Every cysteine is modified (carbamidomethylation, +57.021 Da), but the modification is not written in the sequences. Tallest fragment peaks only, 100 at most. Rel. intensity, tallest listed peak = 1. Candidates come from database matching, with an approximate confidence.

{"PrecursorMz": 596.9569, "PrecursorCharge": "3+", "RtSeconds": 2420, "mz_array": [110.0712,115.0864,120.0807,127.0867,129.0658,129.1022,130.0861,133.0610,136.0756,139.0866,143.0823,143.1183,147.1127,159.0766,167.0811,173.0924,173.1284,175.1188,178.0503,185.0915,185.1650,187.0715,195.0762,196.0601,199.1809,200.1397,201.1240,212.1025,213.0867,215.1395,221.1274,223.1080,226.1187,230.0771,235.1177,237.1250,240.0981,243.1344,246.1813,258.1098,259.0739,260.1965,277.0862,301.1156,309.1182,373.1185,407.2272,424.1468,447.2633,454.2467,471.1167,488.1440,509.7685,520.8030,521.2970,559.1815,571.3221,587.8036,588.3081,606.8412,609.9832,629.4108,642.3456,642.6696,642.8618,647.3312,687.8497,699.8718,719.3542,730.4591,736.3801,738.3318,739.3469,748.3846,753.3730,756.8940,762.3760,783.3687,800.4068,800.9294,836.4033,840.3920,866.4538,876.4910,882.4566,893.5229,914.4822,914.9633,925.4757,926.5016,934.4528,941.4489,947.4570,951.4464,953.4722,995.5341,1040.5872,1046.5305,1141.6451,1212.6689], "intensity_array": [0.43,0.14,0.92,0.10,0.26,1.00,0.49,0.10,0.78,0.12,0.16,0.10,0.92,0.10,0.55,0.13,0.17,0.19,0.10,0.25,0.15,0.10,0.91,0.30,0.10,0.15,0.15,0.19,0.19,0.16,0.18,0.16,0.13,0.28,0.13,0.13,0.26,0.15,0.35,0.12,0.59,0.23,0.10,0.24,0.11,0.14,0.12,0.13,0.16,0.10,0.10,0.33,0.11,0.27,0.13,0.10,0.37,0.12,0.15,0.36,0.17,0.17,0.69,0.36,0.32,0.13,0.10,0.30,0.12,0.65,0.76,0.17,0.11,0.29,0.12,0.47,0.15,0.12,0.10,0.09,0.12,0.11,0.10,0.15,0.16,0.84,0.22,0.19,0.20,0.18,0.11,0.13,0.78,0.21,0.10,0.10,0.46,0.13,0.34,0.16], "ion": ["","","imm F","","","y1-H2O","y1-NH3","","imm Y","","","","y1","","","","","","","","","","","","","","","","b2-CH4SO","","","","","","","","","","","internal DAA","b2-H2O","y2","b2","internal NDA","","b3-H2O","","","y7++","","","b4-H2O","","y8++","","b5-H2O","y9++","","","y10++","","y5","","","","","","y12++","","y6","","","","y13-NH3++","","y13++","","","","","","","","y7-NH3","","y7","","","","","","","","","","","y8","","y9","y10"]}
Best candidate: EM[+15.9949]NDAATFYTNRVLK
Conf.: 99%
Modified residues: oxidation on M2; Elemental formula: C77H121N21O26S; Precursor error: -1.3 ppm; Explained intensity: 44%; Cleavages seen: 10 of 14; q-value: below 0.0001; Order not fixed by the main ion series: E1-M2, D4-A5, N11-V13

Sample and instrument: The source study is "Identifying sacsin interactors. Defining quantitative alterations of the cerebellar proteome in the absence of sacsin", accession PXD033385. Species listed for the study: Homo sapiens and Mus musculus. The sample: strain: C57BL/6; material: cerebellum; genotype: Sacs knockout; extract: whole tissue lysate (8 M urea); method: Orbitrap Exploris 480. enzyme=trypsin. The fragments were produced by HCD.